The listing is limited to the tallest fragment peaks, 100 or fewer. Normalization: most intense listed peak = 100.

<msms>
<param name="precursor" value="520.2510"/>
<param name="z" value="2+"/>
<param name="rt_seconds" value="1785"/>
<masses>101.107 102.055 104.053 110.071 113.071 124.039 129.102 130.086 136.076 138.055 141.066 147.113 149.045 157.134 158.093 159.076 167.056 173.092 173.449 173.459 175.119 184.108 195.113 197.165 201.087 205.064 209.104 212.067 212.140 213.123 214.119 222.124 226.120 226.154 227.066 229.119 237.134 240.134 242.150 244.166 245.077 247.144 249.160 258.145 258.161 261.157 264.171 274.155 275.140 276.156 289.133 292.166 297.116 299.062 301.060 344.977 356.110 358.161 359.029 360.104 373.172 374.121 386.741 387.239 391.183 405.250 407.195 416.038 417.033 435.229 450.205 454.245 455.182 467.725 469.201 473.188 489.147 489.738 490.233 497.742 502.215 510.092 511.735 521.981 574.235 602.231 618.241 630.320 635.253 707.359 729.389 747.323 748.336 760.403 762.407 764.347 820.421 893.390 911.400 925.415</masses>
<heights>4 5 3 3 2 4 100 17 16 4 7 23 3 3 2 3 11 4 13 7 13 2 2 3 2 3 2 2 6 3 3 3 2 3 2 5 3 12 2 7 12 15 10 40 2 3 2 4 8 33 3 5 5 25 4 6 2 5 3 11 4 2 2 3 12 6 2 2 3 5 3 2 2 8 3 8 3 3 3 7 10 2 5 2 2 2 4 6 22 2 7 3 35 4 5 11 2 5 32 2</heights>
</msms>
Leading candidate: KYLDEDEK [0.99]
Modifications: none; Formula: C45H70N10O18; Precursor error: +0.5 ppm; Cleavages seen: 6 of 7; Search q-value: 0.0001; Taxon: Fusobacterium nucleatum; Measured neutral mass: 1038.487 Da; Residues the ladder does not order: D4-E5
Peak identities:
a1 101.11
E immonium 102.06
y1-H2O 129.10
y1-NH3 130.09
Y immonium 136.08
y1 147.11
y2-H2O 258.15
a2 264.17
b2-H2O 274.16
b2-NH3 275.14
y2 276.16
b2 292.17
EDE-H2O internal 356.11
LDE internal 358.16
DED internal 360.10
y3-H2O 373.17
EDE internal 374.12
b3-H2O 387.24
y3 391.18
b3 405.25
LDED internal 473.19
DEDE internal 489.15
y4-H2O 502.22
precursor-NH3 2+ 511.74
y5 635.25
b6-NH3 747.32
y6 748.34
b6 764.35
b7 893.39
y7 911.40

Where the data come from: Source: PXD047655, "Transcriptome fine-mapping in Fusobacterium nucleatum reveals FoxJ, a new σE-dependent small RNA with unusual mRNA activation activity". The sample under study is from Fusobacterium nucleatum subsp. nucleatum ATCC 23726. Conditions of this sample: strain: ATCC 23726; material: cells; genome: NZ_CP028109.1. Proteins were proteolysed with trypsin. Data were collected with HCD fragmentation on Orbitrap Fusion.